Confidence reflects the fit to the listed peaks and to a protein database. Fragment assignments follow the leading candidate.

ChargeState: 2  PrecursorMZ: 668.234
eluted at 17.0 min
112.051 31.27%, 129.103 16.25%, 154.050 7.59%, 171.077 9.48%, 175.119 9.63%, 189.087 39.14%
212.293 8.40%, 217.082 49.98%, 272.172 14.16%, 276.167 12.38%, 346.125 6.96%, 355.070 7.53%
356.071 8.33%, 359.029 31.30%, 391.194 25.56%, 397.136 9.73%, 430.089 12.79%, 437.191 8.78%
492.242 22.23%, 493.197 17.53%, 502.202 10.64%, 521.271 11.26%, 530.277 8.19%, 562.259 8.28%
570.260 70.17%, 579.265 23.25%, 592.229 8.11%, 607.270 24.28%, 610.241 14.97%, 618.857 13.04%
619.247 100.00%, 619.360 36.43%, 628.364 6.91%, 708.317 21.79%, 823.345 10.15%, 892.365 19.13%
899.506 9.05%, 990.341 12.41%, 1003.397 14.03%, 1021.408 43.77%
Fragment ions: 175.119 -> y1 | 189.087 -> a2 | 217.082 -> b2 | 346.125 -> b3 | 391.194 -> y3 | 492.242 -> y4 | 607.270 -> y5 | 619.247 -> parent-98^2 | 708.317 -> y6 | 823.345 -> y7 | 892.365 -> y8-98 | 990.341 -> y8 | 1021.408 -> y9-98
Suggested sequence: SEES(+79.97)DTDTSER, probability 0.99
Mods: phosphorylation on S4 | Elemental formula: C46H75N14O30P | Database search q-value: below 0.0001 | Species: Homo sapiens | Measured neutral mass: 1334.453 Da | Stretches of unproven order: S1-E2, S9-E10

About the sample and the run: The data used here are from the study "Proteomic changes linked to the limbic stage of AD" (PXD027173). Taxonomy: Homo sapiens. Sample conditions: material: brain tissue, entorhinal cortex; clinical group: Alzheimer's disease (Braak stage III-IV); extract: Fe(III)-IMAC phosphopeptide enrichment. The proteins were cleaved with trypsin. Spectra from Q Exactive HF, fragmentation method HCD.